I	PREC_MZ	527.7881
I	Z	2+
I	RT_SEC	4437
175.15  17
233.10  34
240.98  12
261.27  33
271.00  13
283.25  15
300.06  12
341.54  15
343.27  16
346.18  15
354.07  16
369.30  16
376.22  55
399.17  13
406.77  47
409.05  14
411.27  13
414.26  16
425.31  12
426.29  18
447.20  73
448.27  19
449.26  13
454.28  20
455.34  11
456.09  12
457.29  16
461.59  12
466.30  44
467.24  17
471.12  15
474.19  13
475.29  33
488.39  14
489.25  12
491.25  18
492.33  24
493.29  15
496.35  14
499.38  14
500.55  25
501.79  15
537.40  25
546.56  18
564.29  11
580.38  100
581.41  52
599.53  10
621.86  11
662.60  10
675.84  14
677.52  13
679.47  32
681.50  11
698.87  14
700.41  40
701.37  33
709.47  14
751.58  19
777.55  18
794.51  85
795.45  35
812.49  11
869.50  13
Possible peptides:
#1 LFDVAYK[Carbamyl]R (confidence 90%)
Mods: carbamylation on K7
Chemical formula: C49H75N13O13
Calculated monoisotopic mass: 1053.5607 Da
Mass error: +0.9 ppm
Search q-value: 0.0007
Ions assigned:
ion	m/z
y1	175.15
y2	346.18
y4	580.38
y5	679.47
y6	794.51
b2	261.27
b3	376.22
b4	475.29
b6	709.47
y3-NH3	492.33
b4-H2O	457.29
a2	233.10
y6+i	795.45

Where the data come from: The study covers Triticum aestivum and [Pennisetum] glaucum subsp. monodii. Peptides were produced with trypsin as the protease. Precursors were fragmented using CID; instrument: LTQ Orbitrap Elite. Fragment masses are of low resolution, good to about 0.5 m/z.